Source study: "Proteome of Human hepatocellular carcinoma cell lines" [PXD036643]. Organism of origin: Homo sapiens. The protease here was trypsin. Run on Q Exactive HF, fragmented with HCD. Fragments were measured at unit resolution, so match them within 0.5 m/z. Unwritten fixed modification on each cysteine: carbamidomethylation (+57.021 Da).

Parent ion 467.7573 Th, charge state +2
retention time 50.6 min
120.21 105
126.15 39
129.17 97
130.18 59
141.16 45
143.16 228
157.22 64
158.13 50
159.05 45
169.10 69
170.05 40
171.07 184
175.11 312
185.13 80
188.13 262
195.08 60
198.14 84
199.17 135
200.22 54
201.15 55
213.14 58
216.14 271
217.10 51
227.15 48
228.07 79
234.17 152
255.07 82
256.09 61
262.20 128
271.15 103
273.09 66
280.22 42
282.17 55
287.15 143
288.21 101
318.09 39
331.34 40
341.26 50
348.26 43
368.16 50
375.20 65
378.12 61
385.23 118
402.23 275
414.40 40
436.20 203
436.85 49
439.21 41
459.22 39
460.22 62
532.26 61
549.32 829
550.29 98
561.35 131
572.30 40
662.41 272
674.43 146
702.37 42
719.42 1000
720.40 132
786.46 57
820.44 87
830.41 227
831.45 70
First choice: NTGLFNLR (confident, 99%)
Mods: none; Molecular formula: C41H67N13O12; Matched intensity: 57%; Cleavages seen: 7 of 7; Neutral mass: 933.500 Da; Peptide ends: one end was not made by the enzyme; Order not shown by the fragments: none
Marked peaks: [(719.42, "y6"), (549.32, "y4"), (175.11, "y1"), (402.23, "y3"), (662.41, "y5"), (216.14, "b2"), (188.13, "a2"), (199.17, "b2-NH3"), (720.40, "y6 isotope"), (385.23, "y3-NH3"), (120.21, "F immonium"), (271.15, "y2-NH3"), (288.21, "y2"), (550.29, "y4 isotope"), (820.44, "y7"), (198.14, "b2-H2O"), (255.07, "b3-H2O"), (273.09, "b3"), (532.26, "y4-NH3"), (368.16, "b4-H2O"), (702.37, "y6-NH3")]